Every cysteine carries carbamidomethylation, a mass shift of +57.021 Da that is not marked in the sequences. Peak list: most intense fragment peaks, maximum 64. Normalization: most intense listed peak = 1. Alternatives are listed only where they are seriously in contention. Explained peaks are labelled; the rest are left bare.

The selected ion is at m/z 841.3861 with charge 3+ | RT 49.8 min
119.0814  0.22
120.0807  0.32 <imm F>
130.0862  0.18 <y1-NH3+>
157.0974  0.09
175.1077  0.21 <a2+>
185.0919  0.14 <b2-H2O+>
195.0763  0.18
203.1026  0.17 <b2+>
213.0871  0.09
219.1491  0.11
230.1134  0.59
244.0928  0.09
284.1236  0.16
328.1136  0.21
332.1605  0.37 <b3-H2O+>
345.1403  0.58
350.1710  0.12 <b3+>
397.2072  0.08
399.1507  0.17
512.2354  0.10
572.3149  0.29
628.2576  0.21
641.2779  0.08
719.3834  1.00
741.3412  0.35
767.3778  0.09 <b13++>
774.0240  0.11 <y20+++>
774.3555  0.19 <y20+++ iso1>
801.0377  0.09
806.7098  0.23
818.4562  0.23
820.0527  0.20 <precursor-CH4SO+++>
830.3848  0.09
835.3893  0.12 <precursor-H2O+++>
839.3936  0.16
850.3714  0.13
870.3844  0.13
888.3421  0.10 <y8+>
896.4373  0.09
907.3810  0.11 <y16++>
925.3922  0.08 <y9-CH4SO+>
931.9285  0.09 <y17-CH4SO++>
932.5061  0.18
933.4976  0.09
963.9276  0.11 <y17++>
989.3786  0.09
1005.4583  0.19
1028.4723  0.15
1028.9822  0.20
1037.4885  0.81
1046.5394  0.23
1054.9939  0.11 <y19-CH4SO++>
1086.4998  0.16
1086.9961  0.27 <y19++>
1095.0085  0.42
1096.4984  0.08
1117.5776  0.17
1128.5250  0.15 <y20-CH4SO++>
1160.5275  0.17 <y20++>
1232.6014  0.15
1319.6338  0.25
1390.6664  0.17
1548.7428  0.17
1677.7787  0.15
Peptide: TTFVFLDHLKDTDTSGM[Oxidation]DSTM[Oxidation]K
Probability: 90%
Backbone bonds with an ion: 6 of 21
Protein match: Chromosome condensation protein dpy-27 (dpy-27, P48996)
Protein's organism: Caenorhabditis elegans
Neutral mass: 2521.136 Da
Residues whose order the peaks leave open: V4-F5, D7-D13, S15-K22

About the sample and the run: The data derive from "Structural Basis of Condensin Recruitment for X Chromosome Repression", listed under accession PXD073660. Origin (species): Caenorhabditis elegans. The study asks how the C. elegans dosage compensation condensin IDC is recruited to the X chromosomes and identifies SDC-3 as an adaptor binding the DPY-27 elbow. Purified recombinant condensin IDC subcomplexes and SDC-3 fragments were cross-linked with BS3 and analysed by cross-linking mass spectrometry to support cryo-EM structural modelling. Protease for the digest: trypsin. The peptides were measured on Orbitrap Ascend.